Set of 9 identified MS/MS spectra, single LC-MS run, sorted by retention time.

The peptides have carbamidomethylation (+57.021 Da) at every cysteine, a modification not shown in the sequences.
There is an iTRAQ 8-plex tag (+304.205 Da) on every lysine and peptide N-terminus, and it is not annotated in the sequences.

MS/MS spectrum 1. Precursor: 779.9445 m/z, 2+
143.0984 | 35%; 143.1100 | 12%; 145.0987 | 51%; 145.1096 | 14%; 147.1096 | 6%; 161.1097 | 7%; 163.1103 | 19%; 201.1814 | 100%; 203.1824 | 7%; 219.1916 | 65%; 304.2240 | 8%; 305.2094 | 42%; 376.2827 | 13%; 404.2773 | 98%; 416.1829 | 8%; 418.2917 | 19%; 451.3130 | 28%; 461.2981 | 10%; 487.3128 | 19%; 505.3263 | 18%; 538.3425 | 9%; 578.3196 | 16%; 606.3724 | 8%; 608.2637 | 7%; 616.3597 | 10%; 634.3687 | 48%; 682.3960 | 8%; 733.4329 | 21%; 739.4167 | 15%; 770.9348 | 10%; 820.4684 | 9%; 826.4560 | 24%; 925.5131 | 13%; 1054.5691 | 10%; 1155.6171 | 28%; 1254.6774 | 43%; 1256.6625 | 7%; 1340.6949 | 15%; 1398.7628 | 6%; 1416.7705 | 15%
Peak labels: whole tag (305.2094), a1+ (376.2827), b1+ (404.2773), y1+ (451.3130), b2-H2O+ (487.3128), b2+ (505.3263), y2+ (538.3425), y9++ (578.3196), a3+ (606.3724), b3-H2O+ (616.3597), b3+ (634.3687), y4+ (682.3960), b4+ (733.4329), y5+ (739.4167), parent-H2O++ (770.9348), b5+ (820.4684), y6+ (826.4560), y7+ (925.5131), y8+ (1054.5691), y9+ (1155.6171)
Peptide: VTEVSGGSSK
Posterior probability: 99%

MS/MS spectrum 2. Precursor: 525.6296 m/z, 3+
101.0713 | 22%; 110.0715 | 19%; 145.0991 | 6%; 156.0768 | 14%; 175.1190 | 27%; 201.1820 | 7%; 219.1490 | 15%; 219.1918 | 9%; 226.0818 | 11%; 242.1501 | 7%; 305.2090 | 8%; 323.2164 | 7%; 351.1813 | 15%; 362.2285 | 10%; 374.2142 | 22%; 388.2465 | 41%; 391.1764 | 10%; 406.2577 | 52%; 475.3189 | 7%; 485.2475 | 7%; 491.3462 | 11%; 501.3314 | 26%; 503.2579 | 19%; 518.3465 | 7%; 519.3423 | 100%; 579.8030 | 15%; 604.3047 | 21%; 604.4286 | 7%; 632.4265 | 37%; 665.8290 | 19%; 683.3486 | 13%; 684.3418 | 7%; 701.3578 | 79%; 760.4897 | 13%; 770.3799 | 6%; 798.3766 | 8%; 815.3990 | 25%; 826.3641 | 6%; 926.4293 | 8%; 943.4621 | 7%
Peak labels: immonium Q (101.0713), y1+ (175.1190), int IQ (242.1501), y6++ (351.1813), y3+ (374.2142), b1+ (406.2577), y4-H2O+ (485.2475), a2+ (491.3462), b2-H2O+ (501.3314), y4+ (503.2579), b2+ (519.3423), y5+ (604.3047), a3+ (604.4286), b3+ (632.4265), y6-H2O+ (683.3486), y6+ (701.3578), b4+ (760.4897), y7-NH3+ (798.3766), y7+ (815.3990), y8-NH3+ (926.4293), y8+ (943.4621)
Peptide: TIIQNPTEAQR
Posterior probability: 99%

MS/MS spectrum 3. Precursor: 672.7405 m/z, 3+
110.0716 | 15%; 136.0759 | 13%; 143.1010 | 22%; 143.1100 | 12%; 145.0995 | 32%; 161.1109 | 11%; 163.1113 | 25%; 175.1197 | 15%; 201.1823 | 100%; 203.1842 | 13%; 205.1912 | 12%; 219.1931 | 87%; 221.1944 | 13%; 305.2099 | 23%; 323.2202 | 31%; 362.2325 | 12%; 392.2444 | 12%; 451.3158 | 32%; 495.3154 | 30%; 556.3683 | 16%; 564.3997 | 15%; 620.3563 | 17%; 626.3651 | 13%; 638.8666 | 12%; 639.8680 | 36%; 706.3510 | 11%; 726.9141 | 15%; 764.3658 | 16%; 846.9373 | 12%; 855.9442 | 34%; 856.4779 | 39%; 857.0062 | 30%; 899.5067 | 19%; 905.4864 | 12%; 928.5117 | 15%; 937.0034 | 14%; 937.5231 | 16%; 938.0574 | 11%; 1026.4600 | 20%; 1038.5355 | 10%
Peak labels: whole tag (305.2099), b1+ (392.2444), y1+ (451.3158), y4++ (556.3683), y2+ (564.3997), b3+ (620.3563), b8++ (726.9141), b6+ (905.4864)
Peptide: SLDAVDKDIK
Posterior probability: 90%

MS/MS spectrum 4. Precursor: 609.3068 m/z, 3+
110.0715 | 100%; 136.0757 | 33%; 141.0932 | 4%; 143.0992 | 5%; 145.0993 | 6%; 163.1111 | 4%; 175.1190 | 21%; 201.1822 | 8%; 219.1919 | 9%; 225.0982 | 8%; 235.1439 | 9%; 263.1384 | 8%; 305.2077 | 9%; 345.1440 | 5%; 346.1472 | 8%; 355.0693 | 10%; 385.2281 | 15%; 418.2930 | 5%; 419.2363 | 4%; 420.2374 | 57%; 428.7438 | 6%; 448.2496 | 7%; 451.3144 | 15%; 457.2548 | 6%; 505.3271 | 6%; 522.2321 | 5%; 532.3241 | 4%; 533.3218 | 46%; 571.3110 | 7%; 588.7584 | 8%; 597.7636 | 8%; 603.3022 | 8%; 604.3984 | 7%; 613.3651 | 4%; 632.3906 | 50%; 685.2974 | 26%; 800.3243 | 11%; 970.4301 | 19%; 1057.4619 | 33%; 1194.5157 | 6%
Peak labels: immonium H (110.0715), immonium Y (136.0757), y1+ (175.1190), int HS (225.0982), b4++ (385.2281), b1+ (420.2374), b5++ (428.7438), b6-H2O++ (448.2496), b6++ (457.2548), a2+ (505.3271), y4+ (522.2321), b2+ (533.3218), b8++ (571.3110), y10-H2O++ (588.7584), y10++ (597.7636), parent-H2O+++ (603.3022), a3+ (604.3984), b3+ (632.3906), y5+ (685.2974), y6+ (800.3243), y8+ (970.4301), y9+ (1057.4619), y10+ (1194.5157)
Peptide: DIVHSGLDYSMER
Posterior probability: 99%

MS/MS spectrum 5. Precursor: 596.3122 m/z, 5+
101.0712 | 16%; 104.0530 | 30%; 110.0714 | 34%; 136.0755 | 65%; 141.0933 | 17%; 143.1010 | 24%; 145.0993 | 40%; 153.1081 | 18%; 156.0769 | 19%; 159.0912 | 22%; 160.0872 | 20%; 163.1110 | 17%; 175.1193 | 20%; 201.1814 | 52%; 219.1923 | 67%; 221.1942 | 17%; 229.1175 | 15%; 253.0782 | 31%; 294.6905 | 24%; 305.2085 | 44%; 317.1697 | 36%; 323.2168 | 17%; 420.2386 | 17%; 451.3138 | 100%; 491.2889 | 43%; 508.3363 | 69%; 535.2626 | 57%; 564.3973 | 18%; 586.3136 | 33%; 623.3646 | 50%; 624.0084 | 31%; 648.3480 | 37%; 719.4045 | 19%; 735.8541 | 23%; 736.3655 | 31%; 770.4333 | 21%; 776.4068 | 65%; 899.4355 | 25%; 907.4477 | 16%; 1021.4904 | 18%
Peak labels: immonium Q (101.0712), immonium M (104.0530), immonium H (110.0714), immonium Y (136.0755), immonium W (159.0912), y2++ (294.6905), whole tag (305.2085), y1+ (451.3138), b1+ (491.2889), y9+++ (586.3136), y10+++ (624.0084), b3+ (719.4045)
Peptide: WLDM[+15.9949]NQLGEKEEYEHK
Posterior probability: 90%

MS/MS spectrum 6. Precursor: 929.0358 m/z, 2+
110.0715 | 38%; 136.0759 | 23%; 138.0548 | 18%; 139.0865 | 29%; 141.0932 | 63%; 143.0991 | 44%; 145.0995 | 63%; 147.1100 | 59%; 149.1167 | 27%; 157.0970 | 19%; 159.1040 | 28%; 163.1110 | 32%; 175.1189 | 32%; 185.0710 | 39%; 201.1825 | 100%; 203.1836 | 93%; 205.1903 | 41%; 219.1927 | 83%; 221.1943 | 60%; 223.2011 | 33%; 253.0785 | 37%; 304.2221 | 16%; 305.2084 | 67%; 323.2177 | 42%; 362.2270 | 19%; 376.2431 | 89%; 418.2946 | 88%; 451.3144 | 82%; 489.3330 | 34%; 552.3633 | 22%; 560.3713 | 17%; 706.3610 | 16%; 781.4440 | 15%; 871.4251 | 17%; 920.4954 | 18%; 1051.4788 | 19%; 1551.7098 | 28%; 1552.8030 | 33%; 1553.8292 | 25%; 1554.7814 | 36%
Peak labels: b1+ (418.2946), y1+ (451.3144), b2+ (489.3330), y2+ (552.3633), b3+ (560.3713)
Peptide: LAANNEQFLTK
Posterior probability: 90%

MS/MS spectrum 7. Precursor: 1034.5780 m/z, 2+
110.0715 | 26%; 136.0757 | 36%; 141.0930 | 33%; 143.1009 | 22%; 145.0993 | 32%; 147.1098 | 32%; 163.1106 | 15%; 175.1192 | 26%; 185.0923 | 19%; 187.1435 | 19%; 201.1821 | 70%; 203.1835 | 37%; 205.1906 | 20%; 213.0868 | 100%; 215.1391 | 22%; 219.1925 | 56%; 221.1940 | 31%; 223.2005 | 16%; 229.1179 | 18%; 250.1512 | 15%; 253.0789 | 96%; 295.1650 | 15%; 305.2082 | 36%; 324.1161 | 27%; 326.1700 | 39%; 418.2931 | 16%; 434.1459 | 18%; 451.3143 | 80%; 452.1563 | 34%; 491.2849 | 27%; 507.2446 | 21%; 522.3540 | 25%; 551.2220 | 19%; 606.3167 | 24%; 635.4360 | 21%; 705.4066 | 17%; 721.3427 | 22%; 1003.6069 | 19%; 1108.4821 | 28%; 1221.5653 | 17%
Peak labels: y1+ (451.3143), b1+ (491.2849), y2+ (522.3540), b2+ (606.3167), y3+ (635.4360), b3+ (721.3427), b7+ (1108.4821), b8+ (1221.5653)
Peptide: WDDTGNDIIVLAK
Posterior probability: 99%

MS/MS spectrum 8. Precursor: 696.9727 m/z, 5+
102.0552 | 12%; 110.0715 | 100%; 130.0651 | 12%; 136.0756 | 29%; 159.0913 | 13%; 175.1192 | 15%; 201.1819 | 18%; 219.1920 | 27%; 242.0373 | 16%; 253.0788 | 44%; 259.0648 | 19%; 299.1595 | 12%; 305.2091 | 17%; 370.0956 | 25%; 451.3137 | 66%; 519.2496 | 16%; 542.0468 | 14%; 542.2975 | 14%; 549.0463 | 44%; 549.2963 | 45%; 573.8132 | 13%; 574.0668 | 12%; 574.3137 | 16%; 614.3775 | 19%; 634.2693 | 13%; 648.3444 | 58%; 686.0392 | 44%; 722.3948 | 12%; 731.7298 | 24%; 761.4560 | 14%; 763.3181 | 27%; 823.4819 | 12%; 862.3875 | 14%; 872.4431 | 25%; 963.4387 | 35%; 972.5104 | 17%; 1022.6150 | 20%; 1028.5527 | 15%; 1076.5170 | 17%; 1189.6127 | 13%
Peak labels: immonium E (102.0552), immonium H (110.0715), immonium W (159.0913), y1+ (175.1192), whole tag (305.2091), y4+ (519.2496), y5+ (634.2693), b11+++ (648.3444), b12+++ (686.0392), b13+++ (731.7298), y6+ (763.3181), y7+ (862.3875), y8+ (963.4387), b12++ (1028.5527), y9+ (1076.5170), y10+ (1189.6127)
Peptide: GKPNWEHLNEELHVLITVEDTENR
Posterior probability: 90%

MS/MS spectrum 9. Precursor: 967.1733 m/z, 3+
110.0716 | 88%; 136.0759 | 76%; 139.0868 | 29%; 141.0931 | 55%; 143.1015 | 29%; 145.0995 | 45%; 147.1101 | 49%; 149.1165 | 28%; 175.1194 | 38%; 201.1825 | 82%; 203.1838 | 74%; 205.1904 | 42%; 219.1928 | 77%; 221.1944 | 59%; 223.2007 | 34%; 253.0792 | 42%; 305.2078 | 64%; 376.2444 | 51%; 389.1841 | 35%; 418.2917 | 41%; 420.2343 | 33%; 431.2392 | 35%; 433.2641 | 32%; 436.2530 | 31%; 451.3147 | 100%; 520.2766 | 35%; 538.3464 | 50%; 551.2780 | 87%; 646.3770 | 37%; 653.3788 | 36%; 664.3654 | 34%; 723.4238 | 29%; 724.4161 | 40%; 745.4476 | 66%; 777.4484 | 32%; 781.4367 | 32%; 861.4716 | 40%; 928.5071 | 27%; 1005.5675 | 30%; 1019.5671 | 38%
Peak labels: immonium H (110.0716), immonium Y (136.0759), whole tag (305.2078), b1+ (376.2444), y1+ (451.3147), y2+ (538.3464), y4+ (723.4238), b4+ (781.4367)
Peptide: AYIEITTMEDDGVLAIHANSK
Posterior probability: 90%

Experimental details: Derived from Penaeus vannamei. Experimental condition: material: hepatopancreas; treatment: white spot syndrome virus infection; time: 12 h post infection. The peptides come from proteins digested with trypsin. Instrument | Q Exactive HF.